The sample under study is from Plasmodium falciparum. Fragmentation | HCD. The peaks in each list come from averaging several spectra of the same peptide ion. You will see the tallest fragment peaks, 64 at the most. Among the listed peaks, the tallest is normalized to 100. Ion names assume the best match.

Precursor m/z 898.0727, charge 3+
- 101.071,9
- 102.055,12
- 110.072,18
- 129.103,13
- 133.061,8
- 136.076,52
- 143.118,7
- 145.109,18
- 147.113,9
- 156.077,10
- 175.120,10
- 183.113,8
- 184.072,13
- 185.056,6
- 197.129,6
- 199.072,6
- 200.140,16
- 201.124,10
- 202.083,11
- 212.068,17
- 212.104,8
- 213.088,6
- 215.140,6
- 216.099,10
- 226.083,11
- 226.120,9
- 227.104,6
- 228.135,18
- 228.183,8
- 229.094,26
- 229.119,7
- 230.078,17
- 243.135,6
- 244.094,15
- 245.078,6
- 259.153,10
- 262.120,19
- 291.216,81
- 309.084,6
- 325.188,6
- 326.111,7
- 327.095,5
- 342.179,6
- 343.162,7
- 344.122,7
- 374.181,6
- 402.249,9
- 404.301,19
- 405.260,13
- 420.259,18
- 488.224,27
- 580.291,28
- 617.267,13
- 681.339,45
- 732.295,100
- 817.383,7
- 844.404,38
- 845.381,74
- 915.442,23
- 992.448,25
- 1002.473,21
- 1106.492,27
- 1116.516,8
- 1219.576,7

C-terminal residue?
Lysine [K].

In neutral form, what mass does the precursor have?
Neutral mass: 2691.196 Da; formula: (m/z − 1.00728) × 3.

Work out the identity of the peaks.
{"102.055": "immonium E", "136.076": "immonium Y", "145.109": "whole tag", "184.072": "int. NS-H2O", "200.140": "int. NL-CO", "201.124": "int. DI-CO", "202.083": "int. NS", "215.140": "int. LE-CO", "216.099": "int. EN-CO", "226.083": "int. EN-H2O", "228.135": "int. NL", "229.094": "int. NN", "229.119": "int. DI", "230.078": "int. ND", "243.135": "int. LE", "244.094": "int. EN", "245.078": "int. DE", "259.153": "b1", "262.120": "int. FN", "291.216": "y1", "402.249": "y2-H2O", "420.259": "y2", "488.224": "b3", "580.291": "y3", "617.267": "b4", "681.339": "y4", "732.295": "b5", "817.383": "a6", "844.404": "y5", "845.381": "b6", "915.442": "y6", "992.448": "b7", "1002.473": "y7", "1106.492": "b8", "1116.516": "y8", "1219.576": "b9"}

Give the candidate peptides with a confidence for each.
[+144.1021]-NNDEDIFNLENNNSAYTC[+57.0215]EK[+144.1021] (prob. 99%)

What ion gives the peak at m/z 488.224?
m/z 488.224 represents b3, namely the first 3 residues (NND), charge 1+.

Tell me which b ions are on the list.
b1, b3, b4, b5, b6, b7, b8 and b9.